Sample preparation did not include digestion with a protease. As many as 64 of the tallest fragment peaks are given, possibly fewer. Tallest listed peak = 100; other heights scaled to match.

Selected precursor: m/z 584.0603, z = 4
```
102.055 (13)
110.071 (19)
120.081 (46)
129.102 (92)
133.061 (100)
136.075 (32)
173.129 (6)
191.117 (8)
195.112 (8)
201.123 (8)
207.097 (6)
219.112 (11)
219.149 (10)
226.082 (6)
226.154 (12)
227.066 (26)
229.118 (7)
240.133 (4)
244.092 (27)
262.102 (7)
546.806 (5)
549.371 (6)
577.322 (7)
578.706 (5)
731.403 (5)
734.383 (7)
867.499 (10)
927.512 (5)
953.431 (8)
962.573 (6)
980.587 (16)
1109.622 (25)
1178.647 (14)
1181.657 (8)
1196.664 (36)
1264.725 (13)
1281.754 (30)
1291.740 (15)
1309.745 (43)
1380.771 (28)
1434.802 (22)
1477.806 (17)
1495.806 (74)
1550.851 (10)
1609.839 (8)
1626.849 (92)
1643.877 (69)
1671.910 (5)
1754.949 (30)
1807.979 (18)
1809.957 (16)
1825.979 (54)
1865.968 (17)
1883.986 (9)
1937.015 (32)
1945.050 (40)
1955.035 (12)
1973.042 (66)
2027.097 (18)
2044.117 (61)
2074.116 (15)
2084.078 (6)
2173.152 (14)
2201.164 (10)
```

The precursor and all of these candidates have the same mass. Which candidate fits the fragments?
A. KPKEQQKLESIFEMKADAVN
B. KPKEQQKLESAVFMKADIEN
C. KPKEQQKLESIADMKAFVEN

Choice C, KPKEQQKLESIADMKAFVEN.

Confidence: very high, 99%
Ion assignments: 133.061 = y1; 1626.849 = b14; 1495.806 = b13; 1973.042 = b17; 1825.979 = b16; 120.081 = F immonium; 1309.745 = b11; 1945.050 = a17; 1196.664 = b10; 1281.754 = a11; 1754.949 = b15; 1380.771 = b12; 244.092 = y2-H2O; 1109.622 = b9; 1807.979 = b16-H2O; 1477.806 = b13-H2O; 980.587 = b8; 1291.740 = b11-H2O; 2173.152 = a19; 1178.647 = b10-H2O; 102.055 = E immonium; 1955.035 = b17-H2O; 226.154 = b2; 219.112 = int(AF); 2201.164 = b19; 867.499 = b7; 1609.839 = b14-NH3; 953.431 = y8; 191.117 = int(AF-CO); 201.123 = int(SI); 229.118 = int(VE); 734.383 = b19+++; 262.102 = y2; 173.129 = int(SI-CO); 962.573 = b8-H2O; 546.806 = b9-NH3++